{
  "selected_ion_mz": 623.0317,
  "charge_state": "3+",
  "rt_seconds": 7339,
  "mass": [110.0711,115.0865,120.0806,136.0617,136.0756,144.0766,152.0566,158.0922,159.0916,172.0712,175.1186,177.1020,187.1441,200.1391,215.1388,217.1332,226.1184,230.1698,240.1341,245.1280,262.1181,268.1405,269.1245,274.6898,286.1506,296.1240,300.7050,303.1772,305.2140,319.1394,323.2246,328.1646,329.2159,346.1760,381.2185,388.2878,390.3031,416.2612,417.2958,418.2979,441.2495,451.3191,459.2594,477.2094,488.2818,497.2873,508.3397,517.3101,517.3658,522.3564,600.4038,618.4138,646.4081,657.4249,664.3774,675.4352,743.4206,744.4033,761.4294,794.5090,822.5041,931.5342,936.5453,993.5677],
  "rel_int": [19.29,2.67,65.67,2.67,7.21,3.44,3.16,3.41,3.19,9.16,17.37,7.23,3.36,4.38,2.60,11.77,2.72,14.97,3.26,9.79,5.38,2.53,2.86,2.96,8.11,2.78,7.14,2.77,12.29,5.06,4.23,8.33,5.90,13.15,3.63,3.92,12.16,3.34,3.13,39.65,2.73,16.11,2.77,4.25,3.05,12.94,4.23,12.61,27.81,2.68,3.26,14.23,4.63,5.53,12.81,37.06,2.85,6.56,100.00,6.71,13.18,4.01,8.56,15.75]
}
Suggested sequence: [+304.2071]-IVTGFNGIPFTIQR [secure, 99%]
Modified residues: a TMTpro tag on the N-terminus | Formula: C81[13C]7H140N20[15N]2O22 | Calculated mass: 1866.0688 Da | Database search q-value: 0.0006 | Stretches of unproven order: none
Peaks accounted for: imm(F) (120.0806) | int. NG-CO (144.0766) | y1-NH3 (158.0922) | int. NG (172.0712) | y1 (175.1186) | int. TI-CO (187.1441) | int. TI (215.1388) | int. PF-CO (217.1332) | int. PF (245.1280) | int. FN (262.1181) | y2-NH3 (286.1506) | y2 (303.1772) | intact tag (305.2140) | int. GFN (319.1394) | int. PFT-H2O (328.1646) | int. PFT (346.1760) | y6++ (381.2185) | a1 (390.3031) | y3 (416.2612) | b1 (418.2979) | int. IPFT (459.2594) | y4 (517.3101) | b2 (517.3658) | b3-H2O (600.4038) | b3 (618.4138) | b4-H2O (657.4249) | y5 (664.3774) | b4 (675.4352) | y6-H2O (743.4206) | y6-NH3 (744.4033) | y6 (761.4294) | a5 (794.5090) | b5 (822.5041) | y8 (931.5342) | b6 (936.5453) | b7 (993.5677)

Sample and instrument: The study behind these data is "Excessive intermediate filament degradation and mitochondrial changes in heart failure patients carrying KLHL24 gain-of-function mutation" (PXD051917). Sample species: Homo sapiens. Digested with trypsin. Fragment spectra were generated by HCD and measured on Orbitrap Exploris 480.